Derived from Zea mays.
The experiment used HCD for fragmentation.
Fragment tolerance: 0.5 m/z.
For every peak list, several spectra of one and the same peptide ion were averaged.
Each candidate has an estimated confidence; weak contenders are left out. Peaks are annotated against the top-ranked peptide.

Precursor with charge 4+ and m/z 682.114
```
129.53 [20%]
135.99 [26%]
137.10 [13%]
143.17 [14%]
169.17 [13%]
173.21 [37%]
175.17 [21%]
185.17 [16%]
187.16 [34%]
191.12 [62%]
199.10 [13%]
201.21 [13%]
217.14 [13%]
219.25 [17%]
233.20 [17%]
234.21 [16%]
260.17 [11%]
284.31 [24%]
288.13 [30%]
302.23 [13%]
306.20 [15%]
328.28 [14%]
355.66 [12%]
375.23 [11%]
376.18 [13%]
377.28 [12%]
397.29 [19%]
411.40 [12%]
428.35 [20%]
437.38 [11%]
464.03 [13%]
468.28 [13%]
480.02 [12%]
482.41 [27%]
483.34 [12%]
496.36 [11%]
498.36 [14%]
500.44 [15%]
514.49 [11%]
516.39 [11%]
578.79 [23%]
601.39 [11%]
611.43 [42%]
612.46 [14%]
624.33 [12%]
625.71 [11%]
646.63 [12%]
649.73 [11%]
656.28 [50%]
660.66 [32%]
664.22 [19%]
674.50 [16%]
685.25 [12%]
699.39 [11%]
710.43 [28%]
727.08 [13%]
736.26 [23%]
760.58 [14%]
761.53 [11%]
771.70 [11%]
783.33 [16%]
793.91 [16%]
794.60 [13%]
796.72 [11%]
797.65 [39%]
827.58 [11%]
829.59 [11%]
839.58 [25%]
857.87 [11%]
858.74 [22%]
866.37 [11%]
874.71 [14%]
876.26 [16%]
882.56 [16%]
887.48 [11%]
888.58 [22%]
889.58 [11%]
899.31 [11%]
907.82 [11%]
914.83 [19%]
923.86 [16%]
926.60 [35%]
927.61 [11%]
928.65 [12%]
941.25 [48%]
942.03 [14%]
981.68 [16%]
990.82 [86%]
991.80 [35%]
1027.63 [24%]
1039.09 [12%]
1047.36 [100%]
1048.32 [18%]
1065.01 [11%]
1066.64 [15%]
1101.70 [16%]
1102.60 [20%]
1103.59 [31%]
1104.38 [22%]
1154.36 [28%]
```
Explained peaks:
mz,ion
175.17,y1 +R
411.40,y3 +HV
482.41,y4 +A
611.43,y5 +E
710.43,y6 +V
839.58,y7 +E
926.60,y8 +S
464.03,y8^2+
1027.63,y9 +T
797.65,y15^2+
941.25,y17^2+ +MR
990.82,y18^2+ +V
1047.36,y19^2+ +L
1103.59,y20^2+ +L
1154.36,y21^2+ +T
219.25,b2 +AF
306.20,b3 +S
664.22,b12^2+
201.21,b2-H2O
827.58,b8-H2O
191.12,a2
483.34,y4 isotope
612.46,y5 isotope
927.61,y8 isotope
Hits:
#1 AFSITLLVMRPPTAEATSEVEAHVR 0.99
Mods: none; Chemical formula: C120H197N33O37S; Calculated monoisotopic mass: 2724.4269 Da; Explained intensity: 37%; Order not shown by the fragments: A1-F2, M9-R10, T13-A16, H23-V24